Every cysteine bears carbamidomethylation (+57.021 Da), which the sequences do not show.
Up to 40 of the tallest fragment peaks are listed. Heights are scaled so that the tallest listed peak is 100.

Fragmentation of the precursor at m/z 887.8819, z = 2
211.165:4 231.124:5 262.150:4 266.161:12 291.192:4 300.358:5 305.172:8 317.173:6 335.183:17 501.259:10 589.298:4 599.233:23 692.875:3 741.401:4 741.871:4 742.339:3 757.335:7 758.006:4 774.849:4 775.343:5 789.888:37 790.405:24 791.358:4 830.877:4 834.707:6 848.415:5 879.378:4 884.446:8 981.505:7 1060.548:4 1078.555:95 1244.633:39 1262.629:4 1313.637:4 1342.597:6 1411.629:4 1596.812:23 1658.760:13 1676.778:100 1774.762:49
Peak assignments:
  262.15 y2
  589.30 y5
  884.45 y8
  981.51 y9
  1078.56 y10
  1342.60 y12
  266.16 b2
  1060.55 y10-H2O
  1244.63 y12-H3PO4
  1411.63 y13-H3PO4
  774.85 y14-H3PO4++
  335.18 b3-H3PO4
  599.23 b5-H3PO4
  879.38 prec-NH3++
  1774.76 prec
Match: KHS[Phospho]PS[Phospho]PPPPTPTESR - 0.99
Modified residues: phosphorylation on S3 and phosphorylation on S5
Mass error: +0.2 ppm
Share of listed intensity explained: 49%
Bond coverage: 7 of 14
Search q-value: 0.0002
From protein: SWI/SNF complex subunit SMARCC1 (SMARCC1, Q92922)
Observed mass: 1773.749 Da

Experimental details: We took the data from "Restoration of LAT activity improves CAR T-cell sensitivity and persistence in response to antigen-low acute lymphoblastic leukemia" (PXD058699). Organism of origin: Homo sapiens. Protein cleavage by trypsin. Source instrument: Q Exactive HF-X. Fragments with a clear isotope pattern were recalculated as singly charged ions.